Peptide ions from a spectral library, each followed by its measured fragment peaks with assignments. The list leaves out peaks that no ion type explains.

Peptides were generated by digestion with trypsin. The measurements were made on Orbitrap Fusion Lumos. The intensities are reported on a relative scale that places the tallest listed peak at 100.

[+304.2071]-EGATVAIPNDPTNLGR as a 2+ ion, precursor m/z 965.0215
305.214(3) <tag ion>
313.151(1) <PTN internal>
406.263(2) <a1>
434.257(11) <b1>
459.266(2) <y4>
491.278(2) <b2>
534.319(3) <a3>
562.317(6) <b3>
639.356(2) <y6-H2O>
640.341(3) <y6-NH3>
645.354(2) <b4-H2O>
657.367(100) <y6>
663.363(11) <b4>
734.435(2) <a5>
744.419(3) <b5-H2O>
762.432(12) <b5>
772.395(1) <y7>
833.468(30) <b6>
918.556(4) <a7>
946.552(27) <b7>
956.016(3) <precursor-H2O 2+>
956.504(5) <precursor-NH3 2+>
983.488(26) <y9>
1096.569(5) <y10>
1157.646(1) <b9>
1167.610(7) <y11>
1266.673(3) <y12>
1272.675(11) <b10>
1367.723(5) <y13>
1495.787(8) <y15>
Posterior probability: 0.99

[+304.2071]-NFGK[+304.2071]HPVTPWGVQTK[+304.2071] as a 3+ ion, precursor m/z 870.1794
284.140(6) <PW internal>
305.215(12) <tag ion>
341.161(5) <PWG internal>
419.257(9) <b1>
451.321(21) <y1>
528.329(13) <b4 2+>
552.368(28) <y2>
560.328(12) <y7 2+>
566.326(7) <b2>
596.858(100) <b5 2+>
610.851(7) <y8 2+>
645.387(10) <b6 2+>
663.401(9) <y3-NH3>
680.426(32) <y3>
694.918(43) <b7 2+>
708.910(4) <y10 2+>
736.436(33) <b8-H2O 2+>
745.450(32) <b8 2+>
768.437(5) <y11-H2O 2+>
779.498(11) <y4>
836.516(32) <y5>
864.175(10) <precursor-H2O 3+>
915.527(8) <b11 2+>
965.060(8) <b12 2+>
1022.600(12) <y6>
1027.658(7) <a4>
1055.655(16) <b4>
1079.602(5) <b14 2+>
1102.620(6) <y7-NH3>
1119.648(67) <y7>
1192.712(25) <b5>
1220.696(22) <y8>
1388.836(9) <b7>
1416.814(26) <y10>
1471.862(5) <b8-H2O>
1489.870(4) <b8>
1553.882(7) <y11>
Posterior probability: 0.99